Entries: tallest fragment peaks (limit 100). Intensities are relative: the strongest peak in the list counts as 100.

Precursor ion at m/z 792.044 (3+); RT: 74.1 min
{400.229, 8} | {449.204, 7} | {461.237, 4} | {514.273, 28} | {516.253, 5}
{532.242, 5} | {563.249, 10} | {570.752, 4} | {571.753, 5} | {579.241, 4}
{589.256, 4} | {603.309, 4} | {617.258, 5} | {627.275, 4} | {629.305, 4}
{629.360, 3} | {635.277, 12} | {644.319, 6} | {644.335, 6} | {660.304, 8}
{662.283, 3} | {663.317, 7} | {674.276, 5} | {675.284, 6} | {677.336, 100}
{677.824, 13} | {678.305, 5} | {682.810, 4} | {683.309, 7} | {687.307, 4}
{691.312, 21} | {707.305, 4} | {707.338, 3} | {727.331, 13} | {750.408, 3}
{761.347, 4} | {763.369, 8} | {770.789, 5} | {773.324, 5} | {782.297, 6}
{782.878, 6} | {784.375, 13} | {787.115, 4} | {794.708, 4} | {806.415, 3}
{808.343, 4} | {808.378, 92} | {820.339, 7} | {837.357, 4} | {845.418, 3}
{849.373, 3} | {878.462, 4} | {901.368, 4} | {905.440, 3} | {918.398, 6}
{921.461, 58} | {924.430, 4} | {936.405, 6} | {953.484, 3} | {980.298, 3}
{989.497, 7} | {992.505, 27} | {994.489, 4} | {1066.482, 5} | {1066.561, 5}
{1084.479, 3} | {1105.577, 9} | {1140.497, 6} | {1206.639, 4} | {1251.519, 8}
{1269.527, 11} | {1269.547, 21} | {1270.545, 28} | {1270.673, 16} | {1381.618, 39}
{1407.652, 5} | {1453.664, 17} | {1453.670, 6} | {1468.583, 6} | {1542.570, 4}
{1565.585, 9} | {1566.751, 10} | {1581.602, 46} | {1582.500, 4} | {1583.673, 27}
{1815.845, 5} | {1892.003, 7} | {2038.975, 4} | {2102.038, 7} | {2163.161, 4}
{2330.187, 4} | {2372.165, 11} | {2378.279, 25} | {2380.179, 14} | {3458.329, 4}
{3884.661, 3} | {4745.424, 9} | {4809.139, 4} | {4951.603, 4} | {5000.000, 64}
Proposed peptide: VGEYNQTGSFGELALMYNQPR
Conf.: almost certain
Could also be: none
Chemical formula: C104H156N28O34S | Bonds covered: 13 of 20 | Order taken from the database: V1-Y4, T7-G8, F10-G11, Q19-R21
Peak identities:
400.229 y3 +QPR
514.273 y4 +N
677.336 y5 +Y
808.378 y6 +M
921.461 y7 +L
461.237 y7^2
992.505 y8 +A
1105.577 y9 +L
763.369 y13^2
449.204 b4
563.249 b5 +N
691.312 b6 +Q
849.373 b8 +TG
936.405 b9 +S
1140.497 b11 +FG
1269.547 b12 +E
1453.664 b14 +LA
1566.751 b15 +L
660.304 y5-17
782.878 y14-18^2
674.276 b6-17
918.398 b9-18
1251.519 b12-18
1270.545 b12 iso1

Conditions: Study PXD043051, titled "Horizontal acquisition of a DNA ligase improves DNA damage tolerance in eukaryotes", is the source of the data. The analysed material came from Adineta vaga. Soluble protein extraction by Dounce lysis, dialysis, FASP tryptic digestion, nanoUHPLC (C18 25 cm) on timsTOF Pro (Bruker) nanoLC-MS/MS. The protease used was trypsin. Analysis was carried out on timsTOF Pro.